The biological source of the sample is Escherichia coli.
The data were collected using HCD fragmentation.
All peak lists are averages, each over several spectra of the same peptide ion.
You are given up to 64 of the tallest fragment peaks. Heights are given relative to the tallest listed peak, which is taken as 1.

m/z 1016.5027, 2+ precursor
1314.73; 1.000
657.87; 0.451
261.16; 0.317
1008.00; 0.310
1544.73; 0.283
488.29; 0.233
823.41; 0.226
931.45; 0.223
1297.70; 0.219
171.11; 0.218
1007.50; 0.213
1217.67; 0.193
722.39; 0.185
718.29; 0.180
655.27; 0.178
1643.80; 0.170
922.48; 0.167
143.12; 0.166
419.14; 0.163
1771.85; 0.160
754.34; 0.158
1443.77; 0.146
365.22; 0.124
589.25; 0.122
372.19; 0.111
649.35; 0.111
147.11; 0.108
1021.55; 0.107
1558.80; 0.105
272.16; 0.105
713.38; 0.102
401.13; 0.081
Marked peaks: 1314.73: y11, 657.87: y11^2+, 261.16: y2, 1008.00: precursor-17^2+, 1544.73: b14, 488.29: y4, 823.41: y14^2+, 931.45: y16^2+, 1297.70: y11-17, 171.11: b2, 1007.50: precursor-18^2+, 1217.67: y10, 722.39: y12^2+, 718.29: b7, 1643.80: b15, 922.48: y7, 143.12: a2, 419.14: internal-TDSD, 1771.85: b16, 1443.77: y12, 589.25: b6, 372.19: y3-17, 649.35: y11-17^2+, 147.11: y1, 1021.55: y8, 1558.80: y13, 272.16: b3, 713.38: y12-18^2+
Best hit: AVTDSDEPPVVRYDVQNK 0.99
PTMs: none
Elemental formula: C87H138N24O32
Calculated monoisotopic mass: 2030.9909 Da
Cleavages seen: 13 of 17
Organism: Escherichia coli